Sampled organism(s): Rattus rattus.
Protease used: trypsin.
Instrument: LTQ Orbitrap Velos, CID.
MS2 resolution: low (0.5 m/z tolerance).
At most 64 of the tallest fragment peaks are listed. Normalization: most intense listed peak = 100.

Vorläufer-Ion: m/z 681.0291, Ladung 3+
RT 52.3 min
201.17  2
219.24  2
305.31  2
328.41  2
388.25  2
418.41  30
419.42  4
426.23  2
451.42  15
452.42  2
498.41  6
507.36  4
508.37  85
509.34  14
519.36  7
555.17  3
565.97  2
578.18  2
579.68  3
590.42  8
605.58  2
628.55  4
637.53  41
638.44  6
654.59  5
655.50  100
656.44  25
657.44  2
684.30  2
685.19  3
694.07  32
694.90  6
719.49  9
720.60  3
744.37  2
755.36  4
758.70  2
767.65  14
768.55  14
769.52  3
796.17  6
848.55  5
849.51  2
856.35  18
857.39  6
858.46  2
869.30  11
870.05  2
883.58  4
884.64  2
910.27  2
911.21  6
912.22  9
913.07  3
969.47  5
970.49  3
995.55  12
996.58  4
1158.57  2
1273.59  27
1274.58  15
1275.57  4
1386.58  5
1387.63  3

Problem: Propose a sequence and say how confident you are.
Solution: {"[iTRAQ8plex]-ITAEEM[Oxidation]YDIFGK[iTRAQ8plex]": 0.99}

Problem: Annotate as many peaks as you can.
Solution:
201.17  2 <?>
219.24  2 <?>
305.31  2 <?>
328.41  2 <y3²⁺>
388.25  2 <?>
418.41  30 <b1>
419.42  4 <b1 M+1>
426.23  2 <?>
451.42  15 <y1>
452.42  2 <y1 M+1>
498.41  6 <b6²⁺>
507.36  4 <?>
508.37  85 <y2>
509.34  14 <y2 M+1>
519.36  7 <b2>
555.17  3 <?>
565.97  2 <?>
578.18  2 <?>
579.68  3 <?>
590.42  8 <b3>
605.58  2 <?>
628.55  4 <?>
637.53  41 <b8²⁺>
638.44  6 <?>
654.59  5 <?>
655.50  100 <y3>
656.44  25 <y3 M+1>
657.44  2 <?>
684.30  2 <?>
685.19  3 <?>
694.07  32 <b9²⁺>
694.90  6 <?>
719.49  9 <b4>
720.60  3 <b4 M+1>
744.37  2 <?>
755.36  4 <?>
758.70  2 <?>
767.65  14 <b10²⁺>
768.55  14 <y4>
769.52  3 <y4 M+1>
796.17  6 <b11²⁺>
848.55  5 <b5>
849.51  2 <b5 M+1>
856.35  18 <?>
857.39  6 <?>
858.46  2 <?>
869.30  11 <?>
870.05  2 <?>
883.58  4 <y5>
884.64  2 <y5 M+1>
910.27  2 <?>
911.21  6 <?>
912.22  9 <?>
913.07  3 <?>
969.47  5 <?>
970.49  3 <?>
995.55  12 <b6>
996.58  4 <b6 M+1>
1158.57  2 <b7>
1273.59  27 <b8>
1274.58  15 <b8 M+1>
1275.57  4 <?>
1386.58  5 <b9>
1387.63  3 <b9 M+1>

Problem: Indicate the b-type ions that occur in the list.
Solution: b1, b2, b3, b4, b5, b6, b7, b8, b9, b10 and b11.

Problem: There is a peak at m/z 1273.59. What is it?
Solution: The peak at m/z 1273.59 belongs to b8, i.e. the first 8 residues (ITAEEMYD), charge 1+.

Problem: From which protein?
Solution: Splicing factor 3B, subunit 6 (Sf3b6, M0R835, Rattus norvegicus), residues 29 to 40.